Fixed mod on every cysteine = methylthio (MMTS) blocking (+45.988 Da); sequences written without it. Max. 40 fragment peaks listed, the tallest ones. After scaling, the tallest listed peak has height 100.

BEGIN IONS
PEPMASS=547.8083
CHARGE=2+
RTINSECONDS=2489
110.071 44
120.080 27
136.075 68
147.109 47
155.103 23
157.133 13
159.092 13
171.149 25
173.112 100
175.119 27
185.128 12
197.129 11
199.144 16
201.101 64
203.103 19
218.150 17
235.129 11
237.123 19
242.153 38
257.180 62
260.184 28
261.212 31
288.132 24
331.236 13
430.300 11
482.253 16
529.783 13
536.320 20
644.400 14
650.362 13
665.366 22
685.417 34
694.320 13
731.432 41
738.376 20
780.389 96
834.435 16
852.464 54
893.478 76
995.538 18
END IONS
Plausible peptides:
  VTYSVDVLAK, probable, 90%
Mods: none | Formula: C50H83N11O16 | Theoretical neutral mass: 1093.6019 Da | Intensity explained: 15% | Backbone bonds with an ion: 6 of 9 | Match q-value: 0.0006 | Source protein: Zona pellucida sperm-binding protein 4-like (ZP4, A0AAD8CFI5) | Protein positions: 176-185 | Stretches of unproven order: T2-Y3, V5-D6, A9-K10
Interpreted peaks: Imm-Y = 136.075 | y2 = 218.150 | y3 = 331.236 | y4 = 430.300 | y6 = 644.400 | y7 = 731.432 | y9 = 995.538

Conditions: The sample comes from Acipenser baerii. Comparative proteomic study of eggs and ovarian fluid collected from the same five hormonally stimulated Siberian sturgeon females in the spawning season. The aim was to characterise the protein composition of both materials and identify differentially abundant proteins and their functions. Proteins were digested with trypsin. Instrument for these spectra: Orbitrap Exploris 480.